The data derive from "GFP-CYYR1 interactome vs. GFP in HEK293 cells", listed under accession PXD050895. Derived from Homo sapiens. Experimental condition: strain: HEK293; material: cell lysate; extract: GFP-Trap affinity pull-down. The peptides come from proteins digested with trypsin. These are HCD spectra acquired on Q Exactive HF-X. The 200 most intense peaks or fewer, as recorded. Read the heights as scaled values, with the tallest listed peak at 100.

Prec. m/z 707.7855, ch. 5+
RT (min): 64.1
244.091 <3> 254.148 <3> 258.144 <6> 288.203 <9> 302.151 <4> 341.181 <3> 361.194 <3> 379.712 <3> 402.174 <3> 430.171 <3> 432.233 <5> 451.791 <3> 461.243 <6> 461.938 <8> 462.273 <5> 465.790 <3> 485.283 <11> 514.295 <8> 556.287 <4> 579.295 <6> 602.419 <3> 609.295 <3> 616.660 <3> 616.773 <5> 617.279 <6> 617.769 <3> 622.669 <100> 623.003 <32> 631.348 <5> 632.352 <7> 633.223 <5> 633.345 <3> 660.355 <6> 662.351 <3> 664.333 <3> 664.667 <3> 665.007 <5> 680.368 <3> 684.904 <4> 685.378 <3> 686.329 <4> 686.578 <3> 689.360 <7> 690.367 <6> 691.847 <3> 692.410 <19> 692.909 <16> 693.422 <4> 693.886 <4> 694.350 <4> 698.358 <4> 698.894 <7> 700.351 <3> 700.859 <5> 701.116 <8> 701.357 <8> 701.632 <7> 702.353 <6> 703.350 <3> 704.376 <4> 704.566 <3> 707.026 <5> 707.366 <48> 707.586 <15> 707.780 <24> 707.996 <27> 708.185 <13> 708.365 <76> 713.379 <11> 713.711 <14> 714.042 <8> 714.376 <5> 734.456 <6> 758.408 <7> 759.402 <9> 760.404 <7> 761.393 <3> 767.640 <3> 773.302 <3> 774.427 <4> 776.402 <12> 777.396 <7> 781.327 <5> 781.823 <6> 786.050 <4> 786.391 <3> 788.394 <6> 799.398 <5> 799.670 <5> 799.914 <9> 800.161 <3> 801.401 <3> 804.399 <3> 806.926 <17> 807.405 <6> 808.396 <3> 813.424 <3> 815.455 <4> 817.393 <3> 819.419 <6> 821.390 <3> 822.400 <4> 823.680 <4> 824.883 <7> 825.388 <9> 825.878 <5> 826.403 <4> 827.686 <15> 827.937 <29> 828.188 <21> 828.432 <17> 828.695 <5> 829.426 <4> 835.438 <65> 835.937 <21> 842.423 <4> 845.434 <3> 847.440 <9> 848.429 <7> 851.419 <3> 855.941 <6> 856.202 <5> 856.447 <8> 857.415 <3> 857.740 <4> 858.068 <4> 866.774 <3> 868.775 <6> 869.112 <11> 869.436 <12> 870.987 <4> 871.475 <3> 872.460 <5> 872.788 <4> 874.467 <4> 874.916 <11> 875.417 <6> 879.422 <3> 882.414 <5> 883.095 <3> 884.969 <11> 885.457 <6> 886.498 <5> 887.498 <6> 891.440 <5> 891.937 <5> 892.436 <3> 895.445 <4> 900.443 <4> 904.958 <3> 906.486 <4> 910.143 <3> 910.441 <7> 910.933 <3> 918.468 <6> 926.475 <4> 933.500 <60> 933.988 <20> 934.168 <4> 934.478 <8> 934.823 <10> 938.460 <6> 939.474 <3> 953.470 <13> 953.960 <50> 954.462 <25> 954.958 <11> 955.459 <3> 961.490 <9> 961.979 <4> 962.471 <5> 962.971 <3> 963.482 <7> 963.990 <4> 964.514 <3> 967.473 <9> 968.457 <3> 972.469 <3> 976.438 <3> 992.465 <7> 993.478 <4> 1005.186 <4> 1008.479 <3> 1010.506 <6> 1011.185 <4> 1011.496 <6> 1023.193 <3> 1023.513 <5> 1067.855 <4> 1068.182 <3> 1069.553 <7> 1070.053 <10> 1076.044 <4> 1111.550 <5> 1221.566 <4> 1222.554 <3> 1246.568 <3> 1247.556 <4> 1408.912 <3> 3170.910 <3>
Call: IIIKEHPVIESHPDN(+0.98)ALEDLRLDKPFPELR (prob. 0.40) or IIIKEHPVIESHPDNALEDLRLDKPFPELR as its M+1 isotope (prob. 0.25)
Either deamidation, or the instrument picked a heavier isotope.
Measured neutral mass: 3533.891 Da
What each peak is (first sequence): 707.780 [p^5], 692.410 [y_11++], 692.909 [y_11++ iso1], 869.112 [y_22+++], 1070.053 [y_18++], 288.203 [y_2], 759.402 [y_19+++], 514.295 [y_4], 934.478 [y_24+++], 461.938 [y_11+++], 698.894 [b_12++], 758.408 [y_6], 734.456 [b_6], 1010.506 [b_18-NH3++], 788.394 [y_20+++], 462.273 [y_11+++ iso1], 886.498 [y_7], 906.486 [y_15++], 704.376 [p-NH3^5], 926.475 [b_24+++], 870.987 [y_14++], 379.712 [y_6++], 1023.193 [y_26+++], 465.790 [b_8++]